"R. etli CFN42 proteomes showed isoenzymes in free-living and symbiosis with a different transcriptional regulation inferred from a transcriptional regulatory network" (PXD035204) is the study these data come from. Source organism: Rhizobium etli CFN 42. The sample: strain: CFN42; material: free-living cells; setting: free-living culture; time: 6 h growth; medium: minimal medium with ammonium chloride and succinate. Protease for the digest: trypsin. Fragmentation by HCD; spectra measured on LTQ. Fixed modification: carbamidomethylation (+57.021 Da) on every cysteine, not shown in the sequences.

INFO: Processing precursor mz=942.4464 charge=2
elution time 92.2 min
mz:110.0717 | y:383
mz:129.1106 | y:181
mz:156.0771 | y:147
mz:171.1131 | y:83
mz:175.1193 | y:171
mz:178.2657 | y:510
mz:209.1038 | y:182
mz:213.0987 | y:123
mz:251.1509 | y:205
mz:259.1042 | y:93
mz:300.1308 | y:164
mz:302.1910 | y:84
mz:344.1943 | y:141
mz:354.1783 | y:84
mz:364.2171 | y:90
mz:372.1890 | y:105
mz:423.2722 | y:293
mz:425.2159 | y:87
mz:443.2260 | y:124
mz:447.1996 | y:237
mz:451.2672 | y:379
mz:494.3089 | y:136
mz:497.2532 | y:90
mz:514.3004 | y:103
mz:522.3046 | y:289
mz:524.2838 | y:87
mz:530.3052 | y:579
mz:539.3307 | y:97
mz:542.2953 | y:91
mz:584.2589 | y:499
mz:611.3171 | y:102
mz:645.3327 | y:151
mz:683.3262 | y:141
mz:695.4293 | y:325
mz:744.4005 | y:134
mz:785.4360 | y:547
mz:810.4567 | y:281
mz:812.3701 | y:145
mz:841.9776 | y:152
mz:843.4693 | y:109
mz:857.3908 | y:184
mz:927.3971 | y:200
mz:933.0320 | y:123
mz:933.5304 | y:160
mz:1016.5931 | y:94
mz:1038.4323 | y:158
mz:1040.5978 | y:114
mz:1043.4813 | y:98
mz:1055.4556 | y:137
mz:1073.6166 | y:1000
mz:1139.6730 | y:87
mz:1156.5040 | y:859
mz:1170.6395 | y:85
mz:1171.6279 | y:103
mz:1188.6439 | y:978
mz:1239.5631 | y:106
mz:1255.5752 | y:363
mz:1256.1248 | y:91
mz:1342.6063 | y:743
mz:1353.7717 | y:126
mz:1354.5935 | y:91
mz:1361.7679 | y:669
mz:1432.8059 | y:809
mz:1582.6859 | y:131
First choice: VASGGGLSVTQDEVHFSGH (99%)
Modified residues: none
Theoretical neutral mass: 1882.8810 Da
Bonds covered: 14 of 18
Protein match: Biotin carboxylase (accCch, Q2K926)
Position in protein: 314-332
Taxon: Rhizobium etli
Specificity: one end was not made by the enzyme
What each peak is:
110.07	Imm-H
156.08	y1
171.11	b2
213.10	y2
259.10	int(SGGG)
300.13	y3
344.19	a5
354.18	b5-H2O
372.19	b5
447.20	y4
514.30	a7
524.28	b7-H2O
542.30	b7
584.26	y5
611.32	b8-H2O
683.33	y6
812.37	y7
857.39	y17++
927.40	y8
1038.43	y9-NH3
1055.46	y9
1156.50	y10
1255.58	y11
1342.61	y12